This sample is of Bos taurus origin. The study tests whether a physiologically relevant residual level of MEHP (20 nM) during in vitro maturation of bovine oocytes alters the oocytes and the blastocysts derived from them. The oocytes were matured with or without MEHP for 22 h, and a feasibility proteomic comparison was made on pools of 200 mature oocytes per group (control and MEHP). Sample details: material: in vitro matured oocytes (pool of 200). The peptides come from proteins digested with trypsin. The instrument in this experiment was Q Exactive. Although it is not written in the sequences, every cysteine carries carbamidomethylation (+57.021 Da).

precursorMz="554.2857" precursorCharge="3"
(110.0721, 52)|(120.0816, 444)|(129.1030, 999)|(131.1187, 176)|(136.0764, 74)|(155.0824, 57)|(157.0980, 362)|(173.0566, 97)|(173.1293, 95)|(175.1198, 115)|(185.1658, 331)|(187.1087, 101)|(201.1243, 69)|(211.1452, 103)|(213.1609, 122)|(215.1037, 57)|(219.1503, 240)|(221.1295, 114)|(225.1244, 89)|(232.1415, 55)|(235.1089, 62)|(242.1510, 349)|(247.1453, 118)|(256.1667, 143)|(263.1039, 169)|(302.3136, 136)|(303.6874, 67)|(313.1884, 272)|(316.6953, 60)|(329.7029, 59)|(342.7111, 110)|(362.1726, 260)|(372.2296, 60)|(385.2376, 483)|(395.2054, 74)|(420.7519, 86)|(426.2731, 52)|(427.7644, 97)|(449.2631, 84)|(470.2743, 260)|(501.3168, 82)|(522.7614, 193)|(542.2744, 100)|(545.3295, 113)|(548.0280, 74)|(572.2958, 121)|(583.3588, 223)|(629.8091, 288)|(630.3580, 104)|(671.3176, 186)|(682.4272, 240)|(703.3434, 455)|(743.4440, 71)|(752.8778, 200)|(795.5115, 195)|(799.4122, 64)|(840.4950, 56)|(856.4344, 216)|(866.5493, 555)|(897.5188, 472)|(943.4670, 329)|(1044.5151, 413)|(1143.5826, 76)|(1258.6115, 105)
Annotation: 120.08 = immonium F, 129.10 = a2, 136.08 = immonium Y, 157.10 = b2, 173.13 = VT-CO internal, 175.12 = y1, 187.11 = DV-CO internal, 201.12 = VT internal, 215.10 = DV internal, 219.15 = VF-CO internal, 232.14 = y2, 235.11 = FD-CO internal, 247.15 = VF internal, 256.17 = b3, 263.10 = FD internal, 362.17 = VFD internal, 395.21 = y3, 522.76 = y9(2+), 542.27 = y4, 572.30 = y10(2+), 629.81 = y11(2+), 671.32 = y5, 703.34 = y12(2+), 752.88 = y13(2+), 799.41 = y6, 856.43 = y7, 943.47 = y8, 1044.52 = y9, 1143.58 = y10, 1258.61 = y11
Possible identities: {"GVVFDVTSGKEFYGR": 0.99}
Matched intensity: 53%
Backbone bonds with an ion: 13 of 14
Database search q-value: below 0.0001